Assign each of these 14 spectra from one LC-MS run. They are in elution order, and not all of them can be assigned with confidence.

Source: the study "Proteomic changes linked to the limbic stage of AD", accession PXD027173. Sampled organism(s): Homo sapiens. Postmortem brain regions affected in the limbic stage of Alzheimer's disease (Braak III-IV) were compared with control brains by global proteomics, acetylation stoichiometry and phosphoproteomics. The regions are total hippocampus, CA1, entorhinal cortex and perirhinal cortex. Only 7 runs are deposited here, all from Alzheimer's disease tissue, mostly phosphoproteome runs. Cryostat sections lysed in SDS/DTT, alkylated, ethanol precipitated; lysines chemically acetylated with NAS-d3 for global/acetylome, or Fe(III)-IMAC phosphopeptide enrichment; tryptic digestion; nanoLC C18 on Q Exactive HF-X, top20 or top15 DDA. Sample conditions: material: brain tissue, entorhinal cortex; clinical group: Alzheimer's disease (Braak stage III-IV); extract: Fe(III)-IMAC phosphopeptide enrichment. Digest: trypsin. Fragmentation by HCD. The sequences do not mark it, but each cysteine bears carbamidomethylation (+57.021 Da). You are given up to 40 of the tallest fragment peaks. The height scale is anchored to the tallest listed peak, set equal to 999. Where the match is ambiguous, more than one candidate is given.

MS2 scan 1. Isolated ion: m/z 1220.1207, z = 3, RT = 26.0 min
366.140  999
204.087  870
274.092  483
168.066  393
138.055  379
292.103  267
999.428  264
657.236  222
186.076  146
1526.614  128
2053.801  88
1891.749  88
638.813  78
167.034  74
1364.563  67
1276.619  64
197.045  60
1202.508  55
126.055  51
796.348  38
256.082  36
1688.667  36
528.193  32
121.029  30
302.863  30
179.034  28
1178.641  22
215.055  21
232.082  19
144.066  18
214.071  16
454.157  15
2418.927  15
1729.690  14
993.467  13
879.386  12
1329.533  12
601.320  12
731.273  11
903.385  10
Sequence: not identified

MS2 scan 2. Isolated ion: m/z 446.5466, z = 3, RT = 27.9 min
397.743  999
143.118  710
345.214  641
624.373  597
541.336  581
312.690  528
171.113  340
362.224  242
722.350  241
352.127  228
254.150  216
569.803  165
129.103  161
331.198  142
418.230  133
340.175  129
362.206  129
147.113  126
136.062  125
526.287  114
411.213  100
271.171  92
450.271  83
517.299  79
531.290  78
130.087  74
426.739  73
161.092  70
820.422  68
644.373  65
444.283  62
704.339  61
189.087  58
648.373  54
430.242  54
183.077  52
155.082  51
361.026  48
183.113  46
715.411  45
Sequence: unassigned

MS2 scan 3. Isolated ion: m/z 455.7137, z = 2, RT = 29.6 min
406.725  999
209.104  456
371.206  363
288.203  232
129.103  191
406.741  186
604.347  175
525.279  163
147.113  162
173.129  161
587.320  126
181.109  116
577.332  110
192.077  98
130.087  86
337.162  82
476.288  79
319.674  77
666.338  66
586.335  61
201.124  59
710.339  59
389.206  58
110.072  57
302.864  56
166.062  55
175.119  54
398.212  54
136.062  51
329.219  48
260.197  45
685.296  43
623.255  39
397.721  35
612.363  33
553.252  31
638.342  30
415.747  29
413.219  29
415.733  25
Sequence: AHQFS[Phospho]IK - 95%
Modifications: phosphorylation on S5
Theoretical neutral mass: 909.4110 Da
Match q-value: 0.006
Source protein: Serine/threonine-protein kinase MRCK beta (CDC42BPB, Q9Y5S2)
Species: Homo sapiens
Marked peaks: 406.73: prec-H3PO4++, 209.10: b2, 371.21: y6-H3PO4++, 129.10: y1-H2O, 604.35: y5-H3PO4, 147.11: y1, 181.11: a2, 130.09: y1-NH3, 337.16: b3, 476.29: y4-H3PO4, 666.34: b6-H3PO4, 110.07: immonium H, 329.22: y3-H3PO4, 260.20: y2, 685.30: y5-NH3, 553.25: b5-H3PO4

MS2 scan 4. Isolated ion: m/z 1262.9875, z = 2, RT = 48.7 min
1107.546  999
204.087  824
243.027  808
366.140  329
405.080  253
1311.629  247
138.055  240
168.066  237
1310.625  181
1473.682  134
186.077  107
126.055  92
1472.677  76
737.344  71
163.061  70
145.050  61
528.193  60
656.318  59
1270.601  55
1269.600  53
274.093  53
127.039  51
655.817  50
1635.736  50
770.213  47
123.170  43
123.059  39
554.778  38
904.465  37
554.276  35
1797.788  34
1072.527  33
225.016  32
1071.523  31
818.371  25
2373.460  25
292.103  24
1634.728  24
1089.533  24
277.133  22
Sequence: none found

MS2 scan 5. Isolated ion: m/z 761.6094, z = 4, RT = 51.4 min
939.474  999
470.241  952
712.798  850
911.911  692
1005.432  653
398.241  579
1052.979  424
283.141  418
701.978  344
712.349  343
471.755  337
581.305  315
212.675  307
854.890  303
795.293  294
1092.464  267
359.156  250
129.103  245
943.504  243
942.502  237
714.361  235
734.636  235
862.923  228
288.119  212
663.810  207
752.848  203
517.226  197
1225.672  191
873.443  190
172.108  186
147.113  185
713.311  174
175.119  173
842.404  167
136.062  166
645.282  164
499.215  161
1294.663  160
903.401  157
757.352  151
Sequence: DPDSSKT[Phospho]PPQRPPPQGGPGQPQGMQPPGK - 45%; alternatively DPDSS[Phospho]KTPPQRPPPQGGPGQPQGMQPPGK - 25%; alternatively DPDS[Phospho]SKTPPQRPPPQGGPGQPQGMQPPGK - 20%
Positional isomers that this scan does not fully resolve.
Source protein: Synapsin-2 (SYN2, Q92777)
Species: Homo sapiens
Marked peaks under the best match: 939.47: y9, 470.24: y9++, 911.91: b17++, 398.24: y4, 1052.98: b20++, 283.14: internal PQG, 854.89: b15++, 129.10: y1-H2O, 714.36: y7, 862.92: b17-H3PO4++, 147.11: y1, 713.31: b7-H3PO4, 645.28: b11++, 903.40: b17-NH3++, 757.35: prec-NH3++++

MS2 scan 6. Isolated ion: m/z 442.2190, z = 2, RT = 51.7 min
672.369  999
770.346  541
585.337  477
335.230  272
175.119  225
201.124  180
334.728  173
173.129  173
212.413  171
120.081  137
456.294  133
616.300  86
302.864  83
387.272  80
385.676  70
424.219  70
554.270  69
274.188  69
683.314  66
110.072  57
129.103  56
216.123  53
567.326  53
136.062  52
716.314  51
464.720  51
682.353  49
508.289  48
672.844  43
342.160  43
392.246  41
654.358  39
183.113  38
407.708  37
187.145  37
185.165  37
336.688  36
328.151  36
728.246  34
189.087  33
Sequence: ISES[Phospho]LVR - 95%
Modifications: phosphorylation on S4
Theoretical neutral mass: 882.4212 Da
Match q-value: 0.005
Source protein: E3 ubiquitin-protein ligase UBR4 (UBR4, Q5T4S7)
Species: Homo sapiens
Marked peaks: 672.37: y6-H3PO4, 770.35: y6, 585.34: y5-H3PO4, 175.12: y1, 201.12: b2, 173.13: a2, 456.29: y4-H3PO4, 387.27: y3, 385.68: y6++, 554.27: y4, 274.19: y2, 683.31: y5, 342.16: y5++, 183.11: b2-H2O, 336.69: y6-H3PO4++

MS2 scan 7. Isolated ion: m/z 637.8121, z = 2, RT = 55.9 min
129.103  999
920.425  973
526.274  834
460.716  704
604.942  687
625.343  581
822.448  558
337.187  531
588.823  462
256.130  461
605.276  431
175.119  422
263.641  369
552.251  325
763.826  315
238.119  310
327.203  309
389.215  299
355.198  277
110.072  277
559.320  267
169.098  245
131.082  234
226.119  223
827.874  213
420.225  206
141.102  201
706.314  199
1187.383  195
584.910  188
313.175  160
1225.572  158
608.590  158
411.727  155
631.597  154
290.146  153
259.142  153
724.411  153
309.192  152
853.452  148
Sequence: unassigned

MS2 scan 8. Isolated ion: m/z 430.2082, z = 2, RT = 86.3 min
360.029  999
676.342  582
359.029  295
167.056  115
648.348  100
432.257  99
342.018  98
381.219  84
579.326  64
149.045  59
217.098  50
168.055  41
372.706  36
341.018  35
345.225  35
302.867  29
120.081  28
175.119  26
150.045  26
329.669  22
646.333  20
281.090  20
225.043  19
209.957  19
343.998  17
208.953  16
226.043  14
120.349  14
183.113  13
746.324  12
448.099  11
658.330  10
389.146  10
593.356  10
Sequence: LS[Phospho]FSGLR - 95%
Modifications: phosphorylation on S2
Theoretical neutral mass: 858.4001 Da
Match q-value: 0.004
Source protein: Plectin (PLEC, Q15149)
Species: Homo sapiens
Marked peaks: 648.35: y6-H3PO4, 432.26: y4, 381.22: prec-H3PO4++, 579.33: y5, 345.23: y3, 120.08: immonium F, 175.12: y1, 281.09: b2, 183.11: b2-H3PO4, 746.32: y6

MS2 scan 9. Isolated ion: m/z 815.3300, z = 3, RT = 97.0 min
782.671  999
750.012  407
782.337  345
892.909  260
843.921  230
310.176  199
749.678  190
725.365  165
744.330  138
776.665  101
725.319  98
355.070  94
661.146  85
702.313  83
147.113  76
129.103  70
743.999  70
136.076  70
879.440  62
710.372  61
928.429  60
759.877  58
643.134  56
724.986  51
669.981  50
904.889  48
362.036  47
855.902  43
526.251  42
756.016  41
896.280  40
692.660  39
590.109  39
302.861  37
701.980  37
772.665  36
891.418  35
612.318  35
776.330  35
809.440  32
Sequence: no peptide assigned

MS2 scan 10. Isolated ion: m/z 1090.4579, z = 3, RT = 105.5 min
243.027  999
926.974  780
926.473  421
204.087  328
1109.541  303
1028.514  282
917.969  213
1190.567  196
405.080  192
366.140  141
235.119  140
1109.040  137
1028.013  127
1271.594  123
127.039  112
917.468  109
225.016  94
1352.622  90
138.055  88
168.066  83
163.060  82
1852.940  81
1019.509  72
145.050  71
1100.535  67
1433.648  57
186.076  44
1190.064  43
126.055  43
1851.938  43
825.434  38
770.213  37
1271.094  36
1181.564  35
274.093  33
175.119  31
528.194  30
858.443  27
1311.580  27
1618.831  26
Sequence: no peptide assigned

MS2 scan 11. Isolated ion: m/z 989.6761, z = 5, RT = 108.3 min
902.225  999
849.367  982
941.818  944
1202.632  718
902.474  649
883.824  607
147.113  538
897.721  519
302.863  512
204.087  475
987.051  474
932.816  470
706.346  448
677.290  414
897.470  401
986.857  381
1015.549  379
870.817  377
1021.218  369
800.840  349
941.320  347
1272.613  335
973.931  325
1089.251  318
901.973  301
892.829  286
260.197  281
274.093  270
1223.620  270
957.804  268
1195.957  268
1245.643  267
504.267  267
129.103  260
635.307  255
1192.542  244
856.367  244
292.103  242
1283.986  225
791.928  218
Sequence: none found

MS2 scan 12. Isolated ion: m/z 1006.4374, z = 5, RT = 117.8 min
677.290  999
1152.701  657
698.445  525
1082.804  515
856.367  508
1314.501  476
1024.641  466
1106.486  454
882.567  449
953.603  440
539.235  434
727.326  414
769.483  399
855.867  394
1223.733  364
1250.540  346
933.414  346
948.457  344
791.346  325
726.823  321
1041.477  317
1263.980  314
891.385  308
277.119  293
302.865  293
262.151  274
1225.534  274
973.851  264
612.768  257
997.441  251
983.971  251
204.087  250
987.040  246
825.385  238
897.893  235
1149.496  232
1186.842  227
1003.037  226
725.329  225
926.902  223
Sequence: not identified

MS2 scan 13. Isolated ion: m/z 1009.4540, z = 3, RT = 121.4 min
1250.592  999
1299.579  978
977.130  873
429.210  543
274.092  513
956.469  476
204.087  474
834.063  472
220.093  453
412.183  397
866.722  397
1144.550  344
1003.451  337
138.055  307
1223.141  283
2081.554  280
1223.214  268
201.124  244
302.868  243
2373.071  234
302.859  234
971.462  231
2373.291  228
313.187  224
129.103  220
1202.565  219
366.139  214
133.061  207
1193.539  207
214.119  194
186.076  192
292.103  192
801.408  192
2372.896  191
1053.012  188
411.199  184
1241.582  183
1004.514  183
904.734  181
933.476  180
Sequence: no reliable match

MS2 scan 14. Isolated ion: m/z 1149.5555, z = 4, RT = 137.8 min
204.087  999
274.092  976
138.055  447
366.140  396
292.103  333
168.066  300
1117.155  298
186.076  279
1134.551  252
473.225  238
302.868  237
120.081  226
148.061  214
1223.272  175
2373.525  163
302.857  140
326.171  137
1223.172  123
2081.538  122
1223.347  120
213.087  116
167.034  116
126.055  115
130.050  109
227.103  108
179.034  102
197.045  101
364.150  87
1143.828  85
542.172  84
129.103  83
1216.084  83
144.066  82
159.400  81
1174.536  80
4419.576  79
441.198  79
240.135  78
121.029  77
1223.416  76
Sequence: unidentified